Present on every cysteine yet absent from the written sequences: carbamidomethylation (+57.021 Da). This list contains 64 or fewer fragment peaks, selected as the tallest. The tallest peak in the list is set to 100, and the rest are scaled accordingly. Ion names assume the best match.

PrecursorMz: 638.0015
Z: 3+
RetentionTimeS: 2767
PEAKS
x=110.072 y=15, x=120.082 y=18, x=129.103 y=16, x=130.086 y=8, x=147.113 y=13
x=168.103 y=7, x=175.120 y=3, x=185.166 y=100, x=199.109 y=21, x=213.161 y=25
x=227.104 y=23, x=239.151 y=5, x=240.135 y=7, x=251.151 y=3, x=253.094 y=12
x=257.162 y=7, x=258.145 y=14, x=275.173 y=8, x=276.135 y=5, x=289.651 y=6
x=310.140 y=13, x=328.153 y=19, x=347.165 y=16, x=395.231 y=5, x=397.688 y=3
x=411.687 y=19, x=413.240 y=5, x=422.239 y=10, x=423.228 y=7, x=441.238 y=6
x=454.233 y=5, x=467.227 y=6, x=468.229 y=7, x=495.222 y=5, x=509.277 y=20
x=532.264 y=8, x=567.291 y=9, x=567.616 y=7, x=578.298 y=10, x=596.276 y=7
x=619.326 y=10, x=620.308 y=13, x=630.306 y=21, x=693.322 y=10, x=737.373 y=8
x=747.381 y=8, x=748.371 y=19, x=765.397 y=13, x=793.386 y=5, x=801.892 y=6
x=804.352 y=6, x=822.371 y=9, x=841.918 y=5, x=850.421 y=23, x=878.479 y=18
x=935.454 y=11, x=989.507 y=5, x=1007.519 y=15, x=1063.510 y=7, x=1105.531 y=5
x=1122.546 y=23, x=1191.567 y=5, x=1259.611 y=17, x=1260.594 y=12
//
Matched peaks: y(1) +K at 147.113, y(2) +Q at 275.173, y(3) +F at 422.239, y(4) +S at 509.277, y(6) +QQ at 765.397, y(7) +L at 878.479, y(8) +E at 1007.519, y(9) +D at 1122.546, y(10) +H at 1259.611, y(10)^2+ at 630.306, y(12)^2+ +TI at 737.373, y(13)^2+ +E at 801.892, y(14)^2+ +P at 850.421, b(2) +LV at 213.161, y(1)-H2O at 129.103, y(1)-NH3 at 130.086, y(2)-H2O at 257.162, y(2)-NH3 at 258.145, y(5)-H2O at 619.326, y(5)-NH3 at 620.308, y(6)-H2O at 747.381, y(6)-NH3 at 748.371, y(8)-H2O at 989.507, y(9)-NH3 at 1105.531, y(13)-NH3^2+ at 793.386, a(2) at 185.166, PE-CO internal at 199.109, PE internal at 227.104, IH internal at 251.151, HD internal at 253.094, FQ internal at 276.135, PET-H2O internal at 310.140, PET internal at 328.153, PETI internal at 441.238, TIHD internal at 467.227, IHDE internal at 495.222, PETIH internal at 578.298, PETIHD internal at 693.322, immonium H at 110.072, immonium F at 120.082
Leading candidate: LVPETIHDELQQSFQK
Probability: 0.99
Alternative assignments: -
Chemical formula: C85H134N22O28; Monoisotopic mass: 1910.9738 Da; Share of listed intensity explained: 77%; Backbone bonds with an ion: 12 of 15; Protein match: DNA primase small subunit (PRIM1, P49642); Species: Homo sapiens; Neutral mass: 1910.983 Da; Order not fixed by the main ion series: L1-V2, T5-I6

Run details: The sample was prepared from Homo sapiens. Precursors were fragmented using HCD.